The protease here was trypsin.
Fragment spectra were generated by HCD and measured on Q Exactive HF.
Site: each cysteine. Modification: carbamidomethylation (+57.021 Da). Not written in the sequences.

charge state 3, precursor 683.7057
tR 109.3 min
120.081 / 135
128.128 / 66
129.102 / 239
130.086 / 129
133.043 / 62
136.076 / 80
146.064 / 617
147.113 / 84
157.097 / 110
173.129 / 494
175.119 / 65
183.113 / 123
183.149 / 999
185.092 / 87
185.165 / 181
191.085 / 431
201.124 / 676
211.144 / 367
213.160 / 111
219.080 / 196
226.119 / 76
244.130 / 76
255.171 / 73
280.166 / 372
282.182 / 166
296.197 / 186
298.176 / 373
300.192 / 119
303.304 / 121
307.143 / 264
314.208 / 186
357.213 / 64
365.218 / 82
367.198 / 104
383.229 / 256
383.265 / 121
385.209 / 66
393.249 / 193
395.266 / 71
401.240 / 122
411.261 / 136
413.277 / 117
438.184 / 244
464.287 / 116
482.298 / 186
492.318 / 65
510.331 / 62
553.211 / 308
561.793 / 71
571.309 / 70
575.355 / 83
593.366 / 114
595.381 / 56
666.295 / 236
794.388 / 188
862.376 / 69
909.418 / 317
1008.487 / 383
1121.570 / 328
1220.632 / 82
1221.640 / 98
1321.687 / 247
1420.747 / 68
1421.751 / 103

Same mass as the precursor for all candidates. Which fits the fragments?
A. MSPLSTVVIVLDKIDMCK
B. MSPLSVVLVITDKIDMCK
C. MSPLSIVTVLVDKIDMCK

C. b and y ions matched to peaks: 9 for A, 8 for B and 13 for C.

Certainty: 0.90
Matched peaks: y_1 = 147.11; y_2 = 307.14; y_3 = 438.18; y_4 = 553.21; y_5 = 666.30; y_6 = 794.39; y_7 = 909.42; y_8 = 1008.49; y_9 = 1121.57; y_10 = 1220.63; y_11 = 1321.69; y_12 = 1420.75; b_2 = 219.08; y_1-H2O = 129.10; y_1-NH3 = 130.09; a_2 = 191.09; int. SPL-H2O = 280.17; int. SIV-H2O = 282.18; int. LSI-H2O = 296.20; int. SPL = 298.18; int. SIV = 300.19; int. LSI = 314.21; int. DKI = 357.21; int. SPLS = 385.21; int. SIVT = 401.24; int. PLSI = 411.26; int. LSIV = 413.28; int. PLSIV = 510.33; immonium C(cam) = 133.04; y_10 13C = 1221.64; y_12 13C = 1421.75